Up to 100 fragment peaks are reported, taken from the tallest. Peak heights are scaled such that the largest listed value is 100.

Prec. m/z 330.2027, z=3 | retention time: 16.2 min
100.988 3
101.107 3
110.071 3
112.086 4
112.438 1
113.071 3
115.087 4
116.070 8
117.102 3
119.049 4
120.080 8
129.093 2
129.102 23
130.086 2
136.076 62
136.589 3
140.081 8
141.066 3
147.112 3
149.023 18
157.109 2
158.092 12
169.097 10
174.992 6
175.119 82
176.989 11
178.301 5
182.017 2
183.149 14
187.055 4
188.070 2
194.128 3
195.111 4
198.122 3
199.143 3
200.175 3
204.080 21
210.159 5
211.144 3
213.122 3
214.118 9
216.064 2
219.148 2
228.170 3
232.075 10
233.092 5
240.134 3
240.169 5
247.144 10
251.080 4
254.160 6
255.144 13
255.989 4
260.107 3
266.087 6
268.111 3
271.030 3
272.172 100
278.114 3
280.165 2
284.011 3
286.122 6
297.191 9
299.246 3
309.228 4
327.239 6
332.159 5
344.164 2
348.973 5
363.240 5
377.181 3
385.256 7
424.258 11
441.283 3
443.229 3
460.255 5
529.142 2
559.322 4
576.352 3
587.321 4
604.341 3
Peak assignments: y1 +R 175.119, y2 +P 272.172, y2^2 136.589, y3 +L 385.256, b2 +KV 228.170, b3 +V 327.239, b4 +N 441.283, b5 +Y 604.341, y1-H2O 157.109, y1-NH3 158.092, y2-H2O 254.160, y2-NH3 255.144, b2-H2O 210.159, b2-NH3 211.144, b3-H2O 309.228, b4-NH3 424.258, b5-NH3 587.321, a1 101.107, a2 200.175, a3 299.246, a5 576.352, internal-VV 199.143, internal-VN 214.118, internal-NY 278.114, internal-VNY 377.181, imm R-NH3 112.086, imm Y 136.076
ID: KVVNYLPR
Certainty: 0.98
Also possible: none
Mods: none | Intensity explained: 55% | Cleavages seen: 6 of 7 | Order not fixed by the main ion series: K1-V2

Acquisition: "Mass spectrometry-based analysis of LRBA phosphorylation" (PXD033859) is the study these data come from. Organism of origin: Mus musculus. Sample conditions: strain: HEK293T; extract: trypsin digest. The enzyme used for digestion was trypsin. Run on Orbitrap Fusion Lumos.